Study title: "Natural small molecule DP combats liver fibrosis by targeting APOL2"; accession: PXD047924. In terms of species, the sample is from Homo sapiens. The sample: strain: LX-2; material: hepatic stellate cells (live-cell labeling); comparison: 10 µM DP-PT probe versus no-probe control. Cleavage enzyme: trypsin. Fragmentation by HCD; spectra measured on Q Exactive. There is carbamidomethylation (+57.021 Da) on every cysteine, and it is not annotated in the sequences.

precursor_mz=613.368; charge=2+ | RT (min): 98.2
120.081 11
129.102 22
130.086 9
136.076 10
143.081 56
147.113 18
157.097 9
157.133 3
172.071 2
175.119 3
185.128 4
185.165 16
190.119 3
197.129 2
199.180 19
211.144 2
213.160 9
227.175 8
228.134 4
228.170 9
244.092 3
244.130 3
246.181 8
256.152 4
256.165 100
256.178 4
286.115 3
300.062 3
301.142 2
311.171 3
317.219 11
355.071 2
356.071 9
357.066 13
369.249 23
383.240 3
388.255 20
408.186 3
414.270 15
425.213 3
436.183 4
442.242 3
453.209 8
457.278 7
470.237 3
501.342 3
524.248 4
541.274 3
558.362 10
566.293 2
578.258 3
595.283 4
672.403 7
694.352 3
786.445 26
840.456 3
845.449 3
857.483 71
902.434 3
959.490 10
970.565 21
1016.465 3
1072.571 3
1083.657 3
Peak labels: {"y1-18": 129.102, "y1-17": 130.086, "b1": 143.081, "y1": 147.113, "int. IA-28": 157.133, "int. NG": 172.071, "int. IA": 185.128, "int. LI-28": 199.180, "int. LI": 227.175, "a2": 228.170, "y2": 246.181, "b2": 256.165, "int. NNG": 286.115, "y3": 317.219, "b3": 369.249, "y4": 388.255, "y5": 501.342, "y6": 558.362, "y7": 672.403, "y8": 786.445, "y9-17": 840.456, "y9": 857.483, "y10": 970.565, "y11": 1083.657}
Suggested sequence: (+43.01)-VLIANNGIAAVK - 90%
Calculated monoisotopic mass: 1224.7190 Da | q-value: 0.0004 | Neutral mass: 1224.721 Da | Residues whose order the peaks leave open: none